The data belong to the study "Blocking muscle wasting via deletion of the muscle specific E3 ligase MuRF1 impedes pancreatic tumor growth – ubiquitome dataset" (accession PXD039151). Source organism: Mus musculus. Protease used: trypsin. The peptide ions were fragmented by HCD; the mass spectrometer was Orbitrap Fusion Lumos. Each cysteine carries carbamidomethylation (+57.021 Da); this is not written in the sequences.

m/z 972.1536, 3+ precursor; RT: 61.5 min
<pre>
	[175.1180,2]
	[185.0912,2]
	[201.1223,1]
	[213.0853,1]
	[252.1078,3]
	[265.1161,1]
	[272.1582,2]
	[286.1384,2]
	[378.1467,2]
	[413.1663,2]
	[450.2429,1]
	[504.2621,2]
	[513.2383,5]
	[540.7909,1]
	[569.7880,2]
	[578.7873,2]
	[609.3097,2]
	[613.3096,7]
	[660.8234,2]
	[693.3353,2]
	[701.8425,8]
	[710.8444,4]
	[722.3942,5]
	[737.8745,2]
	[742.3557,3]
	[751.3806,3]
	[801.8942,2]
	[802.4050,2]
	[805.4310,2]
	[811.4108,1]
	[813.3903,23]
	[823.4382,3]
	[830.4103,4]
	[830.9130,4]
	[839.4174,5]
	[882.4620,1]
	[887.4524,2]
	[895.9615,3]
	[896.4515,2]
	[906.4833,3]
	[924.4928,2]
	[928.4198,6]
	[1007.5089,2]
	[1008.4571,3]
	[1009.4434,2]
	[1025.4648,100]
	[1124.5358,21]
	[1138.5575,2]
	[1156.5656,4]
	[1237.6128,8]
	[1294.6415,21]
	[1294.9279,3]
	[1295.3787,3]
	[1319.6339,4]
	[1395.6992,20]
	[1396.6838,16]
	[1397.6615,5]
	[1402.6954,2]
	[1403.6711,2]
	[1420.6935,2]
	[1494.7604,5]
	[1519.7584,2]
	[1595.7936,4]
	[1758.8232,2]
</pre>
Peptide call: HNKTQITTTMYTVTGLVPDAEYQFR
P(correct): 99%
Could also be: none found
Modifications: none; Formula: C129H200N34O41S; Calculated mass: 2913.4331 Da; Precursor mass error: +2.0 ppm; Explained intensity: 87%; Backbone bonds with an ion: 19 of 24; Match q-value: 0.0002; Taxon: Mus musculus
What each peak is:
<pre>
	[175.1180,2] y1
	[185.0912,2] PD-CO internal
	[201.1223,1] TV internal
	[213.0853,1] PD internal
	[252.1078,3] b2
	[265.1161,1] YT internal
	[272.1582,2] TGL internal
	[286.1384,2] ?
	[378.1467,2] ?
	[413.1663,2] PDAE internal
	[450.2429,1] y3
	[504.2621,2] b9-H2O^2+
	[513.2383,5] y8^2+
	[540.7909,1] ?
	[569.7880,2] b10-H2O^2+
	[578.7873,2] b10^2+
	[609.3097,2] b5
	[613.3096,7] y4
	[660.8234,2] ?
	[693.3353,2] ?
	[701.8425,8] b12-H2O^2+
	[710.8444,4] b12^2+
	[722.3942,5] b6
	[737.8745,2] ?
	[742.3557,3] y5
	[751.3806,3] b13-H2O^2+
	[801.8942,2] b14-H2O^2+
	[802.4050,2] b14-NH3^2+
	[805.4310,2] b7-H2O
	[811.4108,1] ?
	[813.3903,23] y6
	[823.4382,3] b7
	[830.4103,4] b15-H2O^2+
	[830.9130,4] b15-NH3^2+
	[839.4174,5] b15^2+
	[882.4620,1] ?
	[887.4524,2] b16-NH3^2+
	[895.9615,3] b16^2+
	[896.4515,2] ?
	[906.4833,3] b8-H2O
	[924.4928,2] b8
	[928.4198,6] y7
	[1007.5089,2] b9-H2O
	[1008.4571,3] y8-NH3
	[1009.4434,2] ?
	[1025.4648,100] y8
	[1124.5358,21] y9
	[1138.5575,2] b10-H2O
	[1156.5656,4] b10
	[1237.6128,8] y10
	[1294.6415,21] y11
	[1294.9279,3] ?
	[1295.3787,3] ?
	[1319.6339,4] b11
	[1395.6992,20] y12
	[1396.6838,16] ?
	[1397.6615,5] ?
	[1402.6954,2] b12-H2O
	[1403.6711,2] b12-NH3
	[1420.6935,2] b12
	[1494.7604,5] y13
	[1519.7584,2] b13
	[1595.7936,4] y14
	[1758.8232,2] ?
</pre>